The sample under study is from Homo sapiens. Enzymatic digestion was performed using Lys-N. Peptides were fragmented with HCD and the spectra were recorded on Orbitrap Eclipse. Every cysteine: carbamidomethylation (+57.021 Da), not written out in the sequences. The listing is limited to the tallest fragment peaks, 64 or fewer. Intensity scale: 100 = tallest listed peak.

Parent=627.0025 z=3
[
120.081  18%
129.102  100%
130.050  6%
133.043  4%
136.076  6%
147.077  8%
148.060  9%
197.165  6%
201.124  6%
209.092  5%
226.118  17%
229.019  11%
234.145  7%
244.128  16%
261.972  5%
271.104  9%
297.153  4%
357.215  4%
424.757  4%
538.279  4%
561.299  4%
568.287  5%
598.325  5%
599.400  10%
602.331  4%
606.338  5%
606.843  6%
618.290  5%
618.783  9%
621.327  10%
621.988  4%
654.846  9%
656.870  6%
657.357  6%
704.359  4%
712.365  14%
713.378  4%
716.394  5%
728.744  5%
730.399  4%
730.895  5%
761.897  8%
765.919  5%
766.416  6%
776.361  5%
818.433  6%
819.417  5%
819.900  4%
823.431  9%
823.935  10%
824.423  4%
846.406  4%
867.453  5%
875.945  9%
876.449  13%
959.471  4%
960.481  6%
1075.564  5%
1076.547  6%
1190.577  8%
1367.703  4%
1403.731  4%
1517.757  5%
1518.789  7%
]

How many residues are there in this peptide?
17 residues in total.

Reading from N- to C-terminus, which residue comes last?
The residue is serine (S).

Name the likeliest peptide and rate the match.
KDIVN[Deamidated]GLRSVQTFADKS [good, 95%]

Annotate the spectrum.
120.081 (imm. F); 226.118 (b2-H2O); 244.128 (b2); 712.365 (y13^2); 876.449 (y16^2 13C); 823.935 (b15^2 13C); 621.327 (p-NH3^3); 654.846 (y12^2); 875.945 (y16^2); 823.431 (b15^2); 761.897 (y14^2); 234.145 (y2); 818.433 (y15^2); 606.843 (b11^2 13C); 766.416 (b14^2 13C); 656.870 (b12^2); 606.338 (b11^2); 730.895 (b13^2 13C); 765.919 (b14^2); 867.453 (y16-NH3^2); 730.399 (b13^2); 357.215 (b3)

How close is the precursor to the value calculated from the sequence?
The calculated m/z comes out at 627.0022, for an error of +0.5 ppm.

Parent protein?
F-actin-capping protein subunit beta (CAPZB, P47756), residues 237 to 253.

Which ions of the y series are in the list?
y2, y12, y13, y14, y15 and y16.